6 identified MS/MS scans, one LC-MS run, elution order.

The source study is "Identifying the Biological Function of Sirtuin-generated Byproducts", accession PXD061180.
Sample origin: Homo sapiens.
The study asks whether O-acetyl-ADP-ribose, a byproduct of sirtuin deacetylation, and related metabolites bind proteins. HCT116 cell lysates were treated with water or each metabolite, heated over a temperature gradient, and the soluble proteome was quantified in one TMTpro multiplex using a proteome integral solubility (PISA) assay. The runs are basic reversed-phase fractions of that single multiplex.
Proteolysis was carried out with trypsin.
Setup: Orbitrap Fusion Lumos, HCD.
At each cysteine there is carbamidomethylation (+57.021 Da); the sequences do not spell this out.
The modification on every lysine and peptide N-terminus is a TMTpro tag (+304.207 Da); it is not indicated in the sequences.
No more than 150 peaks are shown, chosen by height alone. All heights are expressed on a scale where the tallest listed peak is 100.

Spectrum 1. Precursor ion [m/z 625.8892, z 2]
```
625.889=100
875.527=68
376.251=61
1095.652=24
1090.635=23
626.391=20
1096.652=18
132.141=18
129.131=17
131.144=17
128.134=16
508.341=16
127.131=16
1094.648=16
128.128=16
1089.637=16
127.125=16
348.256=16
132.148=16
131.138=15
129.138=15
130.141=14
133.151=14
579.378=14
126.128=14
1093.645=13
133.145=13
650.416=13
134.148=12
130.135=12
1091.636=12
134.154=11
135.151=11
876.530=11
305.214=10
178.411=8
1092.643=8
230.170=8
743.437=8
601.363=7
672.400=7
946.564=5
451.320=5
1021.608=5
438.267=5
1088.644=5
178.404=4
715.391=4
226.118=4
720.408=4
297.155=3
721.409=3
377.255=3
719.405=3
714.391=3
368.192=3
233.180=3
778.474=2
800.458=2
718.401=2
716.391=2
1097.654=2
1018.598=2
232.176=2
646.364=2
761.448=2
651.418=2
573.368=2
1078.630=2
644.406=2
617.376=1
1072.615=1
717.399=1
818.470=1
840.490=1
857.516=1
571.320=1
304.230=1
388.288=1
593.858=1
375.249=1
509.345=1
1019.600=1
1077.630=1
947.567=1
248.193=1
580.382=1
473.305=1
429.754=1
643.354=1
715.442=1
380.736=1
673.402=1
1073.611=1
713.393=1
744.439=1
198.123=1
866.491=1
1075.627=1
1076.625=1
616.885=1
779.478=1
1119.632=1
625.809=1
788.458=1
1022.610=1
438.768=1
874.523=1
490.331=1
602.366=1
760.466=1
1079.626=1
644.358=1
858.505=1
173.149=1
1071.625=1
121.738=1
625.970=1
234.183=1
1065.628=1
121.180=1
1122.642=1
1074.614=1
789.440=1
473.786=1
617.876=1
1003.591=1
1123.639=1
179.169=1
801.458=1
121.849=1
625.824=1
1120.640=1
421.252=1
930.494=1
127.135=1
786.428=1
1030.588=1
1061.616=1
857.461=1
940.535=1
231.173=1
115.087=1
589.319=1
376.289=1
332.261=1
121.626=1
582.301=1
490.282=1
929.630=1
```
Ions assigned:
y1 +K: 451.320
y2 +G: 508.341
y3 +A: 579.378
y4 +A: 650.416
y5 +Q: 778.474
y6 +P: 875.527
y6²⁺: 438.267
b1 +A: 376.251
b2 +P: 473.305
b3 +Q: 601.363
b4 +A: 672.400
b5 +A: 743.437
b6 +G: 800.458
y2-H2O: 490.331
y5-NH3: 761.448
y6-NH3: 858.505
y6-NH3²⁺: 429.754
a1: 348.256
a3: 573.368
a4: 644.406
a5: 715.442
precursor-H2O²⁺: 616.885
precursor-NH3²⁺: 617.376
precursor²⁺: 625.889
internal PQ-CO: 198.123
internal PQ: 226.118
internal PQA: 297.155
internal PQAA: 368.192
intact tag: 305.214
reporter ion: 126.128
reporter ion: 127.125
reporter ion: 127.131
reporter ion: 127.135
reporter ion: 128.128
reporter ion: 128.134
reporter ion: 129.131
reporter ion: 129.138
reporter ion: 130.135
reporter ion: 130.141
reporter ion: 131.138
reporter ion: 131.144
reporter ion: 132.141
reporter ion: 132.148
reporter ion: 133.145
reporter ion: 133.151
reporter ion: 134.148
reporter ion: 134.154
reporter ion: 135.151
b1+i: 377.255
y6²⁺+i: 438.768
y2+i: 509.345
y3+i: 580.382
b3+i: 602.366
precursor-NH3²⁺+i: 617.876
precursor²⁺+i: 626.391
y4+i: 651.418
b4+i: 673.402
b5+i: 744.439
y5+i: 779.478
b6+i: 801.458
y6+i: 876.530
Suggested sequence: APQAAGK
P(correct): 0.99
Bond coverage: 6 of 6

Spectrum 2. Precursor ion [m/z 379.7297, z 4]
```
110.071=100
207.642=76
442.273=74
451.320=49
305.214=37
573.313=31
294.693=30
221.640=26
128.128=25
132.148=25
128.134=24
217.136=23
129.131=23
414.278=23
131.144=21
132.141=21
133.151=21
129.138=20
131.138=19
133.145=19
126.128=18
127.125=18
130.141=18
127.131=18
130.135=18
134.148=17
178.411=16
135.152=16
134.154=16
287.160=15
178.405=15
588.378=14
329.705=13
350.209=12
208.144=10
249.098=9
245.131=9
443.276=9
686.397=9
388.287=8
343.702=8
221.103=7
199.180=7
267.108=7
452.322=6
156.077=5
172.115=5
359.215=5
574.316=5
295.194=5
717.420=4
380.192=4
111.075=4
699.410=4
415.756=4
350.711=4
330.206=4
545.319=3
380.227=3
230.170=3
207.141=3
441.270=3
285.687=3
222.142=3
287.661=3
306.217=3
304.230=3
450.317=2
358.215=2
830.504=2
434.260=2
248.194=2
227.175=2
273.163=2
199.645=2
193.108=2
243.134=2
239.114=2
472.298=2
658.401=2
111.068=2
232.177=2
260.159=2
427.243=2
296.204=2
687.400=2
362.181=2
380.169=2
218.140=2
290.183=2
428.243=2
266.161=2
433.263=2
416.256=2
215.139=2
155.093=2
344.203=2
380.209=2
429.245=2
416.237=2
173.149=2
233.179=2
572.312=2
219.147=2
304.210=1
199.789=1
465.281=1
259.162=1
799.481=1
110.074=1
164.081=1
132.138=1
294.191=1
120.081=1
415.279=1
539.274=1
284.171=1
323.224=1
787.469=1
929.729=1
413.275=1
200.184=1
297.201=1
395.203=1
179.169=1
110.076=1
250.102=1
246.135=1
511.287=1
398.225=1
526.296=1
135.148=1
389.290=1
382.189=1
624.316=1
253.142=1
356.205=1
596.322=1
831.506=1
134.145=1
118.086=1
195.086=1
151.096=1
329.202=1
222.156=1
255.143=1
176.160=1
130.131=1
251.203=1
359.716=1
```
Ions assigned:
y1 +K: 451.320
y2 +H: 588.378
y2²⁺: 294.693
y3 +E: 717.420
y3²⁺: 359.215
y4 +L: 830.504
y4²⁺: 415.756
y5²⁺ +L: 472.298
b1 +H: 442.273
b1²⁺: 221.640
b2 +M: 573.313
b2²⁺: 287.160
b3 +L: 686.397
b3²⁺: 343.702
b4 +L: 799.481
y3-H2O: 699.410
y3-H2O²⁺: 350.209
a1: 414.278
a2: 545.319
a3: 658.401
internal LL-CO: 199.180
internal LE-CO: 215.139
internal ML-CO: 217.136
internal LL: 227.175
internal EH-CO: 239.114
internal LE: 243.134
internal ML: 245.131
internal EH-H2O: 249.098
internal EH: 267.108
internal MLL: 358.215
internal LEH-H2O: 362.181
internal LEH: 380.192
H immonium: 110.071
intact tag: 305.214
reporter ion: 126.128
reporter ion: 127.125
reporter ion: 127.131
reporter ion: 128.128
reporter ion: 128.134
reporter ion: 129.131
reporter ion: 129.138
reporter ion: 130.131
reporter ion: 130.135
reporter ion: 130.141
reporter ion: 131.138
reporter ion: 131.144
reporter ion: 132.138
reporter ion: 132.141
reporter ion: 132.148
reporter ion: 133.145
reporter ion: 133.151
reporter ion: 134.145
reporter ion: 134.148
reporter ion: 134.154
reporter ion: 135.148
reporter ion: 135.152
internal LL-CO+i: 200.184
internal ML-CO+i: 218.140
b1²⁺+i: 222.142
internal ML+i: 246.135
internal EH-H2O+i: 250.102
b2²⁺+i: 287.661
y2²⁺+i: 295.194
intact tag+i: 306.217
b3²⁺+i: 344.203
y3-H2O²⁺+i: 350.711
y3²⁺+i: 359.716
a1+i: 415.279
y4²⁺+i: 416.256
b1+i: 443.276
y1+i: 452.322
b2+i: 574.316
b3+i: 687.400
y4+i: 831.506
Suggested sequence: HMLLEHK
P(correct): 0.90
Could also be: HMIIEHK - 0.10
Leucine and isoleucine cannot be told apart here.
Bond coverage: 6 of 6

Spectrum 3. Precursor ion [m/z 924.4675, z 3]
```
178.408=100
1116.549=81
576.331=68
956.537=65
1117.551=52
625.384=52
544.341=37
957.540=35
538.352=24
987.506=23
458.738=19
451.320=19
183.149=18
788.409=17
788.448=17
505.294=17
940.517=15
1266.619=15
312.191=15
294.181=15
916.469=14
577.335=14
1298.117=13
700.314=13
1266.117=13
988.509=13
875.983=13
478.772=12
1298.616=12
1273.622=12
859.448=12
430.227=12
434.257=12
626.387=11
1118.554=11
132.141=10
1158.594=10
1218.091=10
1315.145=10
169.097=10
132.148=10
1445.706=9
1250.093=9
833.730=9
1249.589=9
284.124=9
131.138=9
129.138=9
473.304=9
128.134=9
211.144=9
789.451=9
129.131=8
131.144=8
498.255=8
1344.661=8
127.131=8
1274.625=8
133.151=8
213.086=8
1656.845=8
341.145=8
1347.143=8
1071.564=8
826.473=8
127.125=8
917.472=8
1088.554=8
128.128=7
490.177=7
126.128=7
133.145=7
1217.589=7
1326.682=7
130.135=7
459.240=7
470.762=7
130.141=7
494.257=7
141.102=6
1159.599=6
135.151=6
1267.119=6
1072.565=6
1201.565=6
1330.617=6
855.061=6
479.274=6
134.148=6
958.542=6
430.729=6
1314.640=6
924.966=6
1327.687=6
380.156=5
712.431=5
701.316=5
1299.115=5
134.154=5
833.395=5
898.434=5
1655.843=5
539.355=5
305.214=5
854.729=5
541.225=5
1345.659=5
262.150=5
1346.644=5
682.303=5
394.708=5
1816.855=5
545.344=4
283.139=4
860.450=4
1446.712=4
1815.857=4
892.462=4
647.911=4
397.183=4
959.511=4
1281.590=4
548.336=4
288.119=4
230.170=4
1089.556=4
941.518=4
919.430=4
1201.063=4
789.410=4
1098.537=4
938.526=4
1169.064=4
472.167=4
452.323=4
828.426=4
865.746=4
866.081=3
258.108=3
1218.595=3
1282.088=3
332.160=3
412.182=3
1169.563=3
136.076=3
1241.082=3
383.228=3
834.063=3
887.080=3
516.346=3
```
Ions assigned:
y1 +K: 451.320
y2 +S: 538.352
y3 +S: 625.384
y4 +Y: 788.448
y6 +PA: 956.537
y6²⁺: 478.772
y7 +D: 1071.564
y8 +S: 1158.594
y9 +D: 1273.622
y10 +A: 1344.661
y11 +T: 1445.706
y13 +PI: 1655.843
y13²⁺: 828.426
y19²⁺: 1098.537
b1 +E: 434.257
b2 +A: 505.294
b3 +A: 576.331
b5 +PD: 788.409
b6 +A: 859.448
b7 +G: 916.469
b8 +A: 987.506
b9 +E: 1116.549
b11 +PI: 1326.682
b16: 1815.857
y6-H2O: 938.526
a3: 548.336
a8: 959.511
a9: 1088.554
internal AP-CO: 141.102
internal AP: 169.097
internal PI-CO: 183.149
internal PI: 211.144
internal PD: 213.086
internal GAE: 258.108
internal APD: 284.124
internal TAD: 288.119
internal PIT-H2O: 294.181
internal PIT: 312.191
internal PAY: 332.160
internal PDAG: 341.145
internal PITA: 383.228
internal PDAGA: 412.182
internal PITAD: 498.255
internal PDAGAE: 541.225
Y immonium: 136.076
intact tag: 305.214
reporter ion: 126.128
reporter ion: 127.125
reporter ion: 127.131
reporter ion: 128.128
reporter ion: 128.134
reporter ion: 129.131
reporter ion: 129.138
reporter ion: 130.135
reporter ion: 130.141
reporter ion: 131.138
reporter ion: 131.144
reporter ion: 132.141
reporter ion: 132.148
reporter ion: 133.145
reporter ion: 133.151
reporter ion: 134.148
reporter ion: 134.154
reporter ion: 135.151
y1+i: 452.323
y6²⁺+i: 479.274
y2+i: 539.355
b3+i: 577.335
y3+i: 626.387
b5+i: 789.410
y4+i: 789.451
b6+i: 860.450
b7+i: 917.472
y6+i: 957.540
y6+2i: 958.542
b8+i: 988.509
y7+i: 1072.565
a9+i: 1089.556
b9+i: 1117.551
b9+2i: 1118.554
y8+i: 1159.599
y9+i: 1274.625
b11+i: 1327.687
y10+i: 1345.659
y11+i: 1446.712
y13+i: 1656.845
b16+i: 1816.855
Suggested sequence: EAAPDAGAEPITADSDPAYSSK
P(correct): 0.99
Bond coverage: 18 of 21

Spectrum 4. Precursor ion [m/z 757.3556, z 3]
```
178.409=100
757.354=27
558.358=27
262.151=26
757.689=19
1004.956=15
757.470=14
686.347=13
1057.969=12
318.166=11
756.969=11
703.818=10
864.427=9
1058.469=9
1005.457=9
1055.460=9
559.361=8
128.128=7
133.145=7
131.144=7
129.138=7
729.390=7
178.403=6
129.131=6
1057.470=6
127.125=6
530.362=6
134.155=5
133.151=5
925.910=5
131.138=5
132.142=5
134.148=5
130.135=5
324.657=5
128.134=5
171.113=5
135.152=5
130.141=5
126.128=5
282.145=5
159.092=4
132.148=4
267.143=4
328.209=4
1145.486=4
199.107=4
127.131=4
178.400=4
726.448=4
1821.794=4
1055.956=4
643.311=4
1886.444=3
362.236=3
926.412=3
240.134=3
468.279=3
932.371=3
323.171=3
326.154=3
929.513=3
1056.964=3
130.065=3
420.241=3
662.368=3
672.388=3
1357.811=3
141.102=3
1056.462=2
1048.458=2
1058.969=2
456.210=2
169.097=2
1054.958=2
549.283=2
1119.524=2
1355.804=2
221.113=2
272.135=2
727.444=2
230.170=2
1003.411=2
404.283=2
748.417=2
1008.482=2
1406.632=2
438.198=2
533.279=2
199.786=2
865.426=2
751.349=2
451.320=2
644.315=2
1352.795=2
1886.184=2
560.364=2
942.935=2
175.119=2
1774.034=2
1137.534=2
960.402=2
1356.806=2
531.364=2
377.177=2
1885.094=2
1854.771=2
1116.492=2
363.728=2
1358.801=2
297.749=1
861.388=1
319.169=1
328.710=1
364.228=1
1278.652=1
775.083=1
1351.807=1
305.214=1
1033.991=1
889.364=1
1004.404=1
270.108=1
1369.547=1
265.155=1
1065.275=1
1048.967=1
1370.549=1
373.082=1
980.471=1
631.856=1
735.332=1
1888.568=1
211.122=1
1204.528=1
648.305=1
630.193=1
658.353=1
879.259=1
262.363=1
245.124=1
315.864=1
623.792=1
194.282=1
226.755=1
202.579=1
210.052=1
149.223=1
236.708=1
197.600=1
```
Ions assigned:
y1 +R: 175.119
y2 +S: 262.151
y3 +D: 377.177
y4 +R: 533.279
y4²⁺: 267.143
y5 +D: 648.305
y5²⁺: 324.657
y12: 1406.632
y12²⁺: 703.818
y15²⁺ +LSD: 861.388
y16²⁺ +E: 925.910
b1 +D: 420.241
b2 +E: 549.283
b3 +L: 662.368
b5 +SD: 864.427
b7 +WS: 1137.534
b15²⁺: 1004.956
y2-NH3: 245.124
y8-NH3: 932.371
y9-NH3: 1003.411
y10-NH3: 1116.492
b7-H2O: 1119.524
precursor-H2O³⁺: 751.349
precursor³⁺: 757.354
W immonium: 159.092
intact tag: 305.214
reporter ion: 126.128
reporter ion: 127.125
reporter ion: 127.131
reporter ion: 128.128
reporter ion: 128.134
reporter ion: 129.131
reporter ion: 129.138
reporter ion: 130.135
reporter ion: 130.141
reporter ion: 131.138
reporter ion: 131.144
reporter ion: 132.142
reporter ion: 132.148
reporter ion: 133.145
reporter ion: 133.151
reporter ion: 134.148
reporter ion: 134.155
reporter ion: 135.152
precursor³⁺+i: 757.689
b5+i: 865.426
y16²⁺+i: 926.412
b15²⁺+i: 1005.457
Suggested sequence: DELSDWSLAGEDDRDSR
P(correct): 0.99
Bond coverage: 10 of 16

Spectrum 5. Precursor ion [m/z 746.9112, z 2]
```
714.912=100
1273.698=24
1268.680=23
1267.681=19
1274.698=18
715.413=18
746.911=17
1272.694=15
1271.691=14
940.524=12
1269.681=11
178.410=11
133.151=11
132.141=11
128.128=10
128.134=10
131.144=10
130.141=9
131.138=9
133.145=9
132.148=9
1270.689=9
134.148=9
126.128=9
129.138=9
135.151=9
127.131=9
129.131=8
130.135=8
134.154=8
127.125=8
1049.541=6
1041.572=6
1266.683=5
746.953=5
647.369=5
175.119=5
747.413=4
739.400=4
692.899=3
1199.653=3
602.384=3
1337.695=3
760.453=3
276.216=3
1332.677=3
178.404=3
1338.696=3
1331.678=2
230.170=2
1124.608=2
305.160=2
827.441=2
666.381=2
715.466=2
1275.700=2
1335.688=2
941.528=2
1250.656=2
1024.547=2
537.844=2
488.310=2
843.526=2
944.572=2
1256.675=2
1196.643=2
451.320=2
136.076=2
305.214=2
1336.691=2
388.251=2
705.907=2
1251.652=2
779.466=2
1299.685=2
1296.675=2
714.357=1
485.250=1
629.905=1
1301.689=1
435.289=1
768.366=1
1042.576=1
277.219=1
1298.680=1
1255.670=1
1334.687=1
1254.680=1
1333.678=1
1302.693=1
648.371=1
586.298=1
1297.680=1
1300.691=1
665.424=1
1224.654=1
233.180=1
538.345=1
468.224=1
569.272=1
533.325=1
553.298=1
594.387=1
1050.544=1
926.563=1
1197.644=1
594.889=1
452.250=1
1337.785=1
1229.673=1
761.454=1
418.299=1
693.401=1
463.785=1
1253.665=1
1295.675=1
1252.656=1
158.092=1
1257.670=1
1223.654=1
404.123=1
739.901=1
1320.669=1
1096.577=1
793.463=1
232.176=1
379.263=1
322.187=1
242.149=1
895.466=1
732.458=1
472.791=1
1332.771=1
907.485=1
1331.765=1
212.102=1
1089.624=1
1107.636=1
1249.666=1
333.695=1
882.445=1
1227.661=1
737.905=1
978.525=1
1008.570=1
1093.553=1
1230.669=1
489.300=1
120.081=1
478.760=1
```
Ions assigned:
y1 +R: 175.119
y2 +F: 322.187
y3 +Y: 485.250
y4 +T: 586.298
y5 +Q: 714.357
y6 +L: 827.441
y7 +I: 940.524
y8 +T: 1041.572
b1 +M[Oxidation]: 452.250
b2 +T: 553.298
b3 +I: 666.381
b4 +L: 779.466
b6 +QT: 1008.570
y1-NH3: 158.092
y2-NH3: 305.160
y3-NH3: 468.224
y4-NH3: 569.272
y8-NH3: 1024.547
b2-CH4SO: 489.300
b3-CH4SO: 602.384
b4-CH4SO: 715.466
b5-CH4SO: 843.526
b6-CH4SO: 944.572
b7-CH4SO: 1107.636
precursor-CH4SO²⁺: 714.912
precursor-H2O²⁺: 737.905
precursor²⁺: 746.911
F immonium: 120.081
Y immonium: 136.076
intact tag: 305.214
reporter ion: 126.128
reporter ion: 127.125
reporter ion: 127.131
reporter ion: 128.128
reporter ion: 128.134
reporter ion: 129.131
reporter ion: 129.138
reporter ion: 130.135
reporter ion: 130.141
reporter ion: 131.138
reporter ion: 131.144
reporter ion: 132.141
reporter ion: 132.148
reporter ion: 133.145
reporter ion: 133.151
reporter ion: 134.148
reporter ion: 134.154
reporter ion: 135.151
precursor-CH4SO²⁺+i: 715.413
precursor²⁺+i: 747.413
y7+i: 941.528
y8+i: 1042.576
Suggested sequence: M[Oxidation]TILQTYFR
P(correct): 0.90
Bond coverage: 8 of 8

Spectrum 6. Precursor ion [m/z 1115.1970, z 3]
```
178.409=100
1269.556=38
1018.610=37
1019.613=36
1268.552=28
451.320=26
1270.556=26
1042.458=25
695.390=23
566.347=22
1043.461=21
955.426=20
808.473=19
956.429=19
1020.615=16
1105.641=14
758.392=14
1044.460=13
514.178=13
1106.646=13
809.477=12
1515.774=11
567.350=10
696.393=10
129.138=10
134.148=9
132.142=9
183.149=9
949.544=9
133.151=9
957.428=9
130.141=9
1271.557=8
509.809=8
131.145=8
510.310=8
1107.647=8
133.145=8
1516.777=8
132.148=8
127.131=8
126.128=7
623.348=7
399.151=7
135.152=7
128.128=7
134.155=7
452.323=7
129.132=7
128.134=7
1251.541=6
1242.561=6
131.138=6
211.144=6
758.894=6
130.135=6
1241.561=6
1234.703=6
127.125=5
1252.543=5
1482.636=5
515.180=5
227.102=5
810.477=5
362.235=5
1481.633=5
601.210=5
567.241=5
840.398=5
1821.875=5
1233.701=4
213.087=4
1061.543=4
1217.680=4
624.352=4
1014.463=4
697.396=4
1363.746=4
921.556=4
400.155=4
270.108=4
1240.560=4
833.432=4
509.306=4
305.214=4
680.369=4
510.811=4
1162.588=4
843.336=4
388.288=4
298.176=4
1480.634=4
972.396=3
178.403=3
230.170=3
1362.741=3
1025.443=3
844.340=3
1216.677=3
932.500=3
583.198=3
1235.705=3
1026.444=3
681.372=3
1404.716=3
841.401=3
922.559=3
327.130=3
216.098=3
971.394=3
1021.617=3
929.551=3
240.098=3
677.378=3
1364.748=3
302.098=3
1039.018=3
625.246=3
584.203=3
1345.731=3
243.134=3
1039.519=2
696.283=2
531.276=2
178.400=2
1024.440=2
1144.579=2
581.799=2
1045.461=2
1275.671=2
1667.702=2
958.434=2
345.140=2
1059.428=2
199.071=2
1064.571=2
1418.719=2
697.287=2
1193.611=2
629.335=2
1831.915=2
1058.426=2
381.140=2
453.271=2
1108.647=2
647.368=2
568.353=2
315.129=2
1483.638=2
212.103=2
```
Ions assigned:
y1 +K: 451.320
y2 +D: 566.347
y3 +E: 695.390
y4 +L: 808.473
y5 +L: 921.556
y6 +P: 1018.610
y6²⁺: 509.809
y7 +S: 1105.641
y8 +Q: 1233.701
y9 +E: 1362.741
b1 +G: 362.235
b2 +F: 509.306
b3 +N: 623.348
b4 +G: 680.369
b5 +C: 840.398
b6 +D: 955.426
b7 +S: 1042.458
b9 +PE: 1268.552
b11 +PD: 1480.634
y3-H2O: 677.378
y8-NH3: 1216.677
b7-H2O: 1024.440
a7: 1014.463
a9: 1240.560
internal PL-CO: 183.149
internal PL: 211.144
internal PD: 213.087
internal QS: 216.098
internal PE: 227.102
internal LE: 243.134
internal PDG: 270.108
internal SPL: 298.176
internal DGE: 302.098
internal EQS-H2O: 327.130
internal EQS: 345.140
internal EPDG: 399.151
internal PLLE: 453.271
internal PDGED: 514.178
internal PDGEDS: 601.210
internal PEPDGE: 625.246
intact tag: 305.214
reporter ion: 126.128
reporter ion: 127.125
reporter ion: 127.131
reporter ion: 128.128
reporter ion: 128.134
reporter ion: 129.132
reporter ion: 129.138
reporter ion: 130.135
reporter ion: 130.141
reporter ion: 131.138
reporter ion: 131.145
reporter ion: 132.142
reporter ion: 132.148
reporter ion: 133.145
reporter ion: 133.151
reporter ion: 134.148
reporter ion: 134.155
reporter ion: 135.152
internal EPDG+i: 400.155
y1+i: 452.323
y6²⁺+i: 510.310
y6²⁺+2i: 510.811
internal PDGED+i: 515.180
y2+i: 567.350
y2+2i: 568.353
b3+i: 624.352
b4+i: 681.372
y3+i: 696.393
y3+2i: 697.396
y4+i: 809.477
y4+2i: 810.477
b5+i: 841.401
y5+i: 922.559
b6+i: 956.429
b6+2i: 957.428
b6+3i: 958.434
y6+i: 1019.613
y6+2i: 1020.615
y6+3i: 1021.617
b7+i: 1043.461
b7+2i: 1044.460
b7+3i: 1045.461
y7+i: 1106.646
y7+2i: 1107.647
y7+3i: 1108.647
y8-NH3+i: 1217.680
y8+i: 1234.703
y8+2i: 1235.705
b9+i: 1269.556
b9+2i: 1270.556
b9+3i: 1271.557
y9+i: 1363.746
y9+2i: 1364.748
b11+i: 1481.633
b11+2i: 1482.636
b11+3i: 1483.638
Suggested sequence: GFNGCDSPEPDGEDSLEQSPLLEDK
P(correct): 0.99
Bond coverage: 18 of 24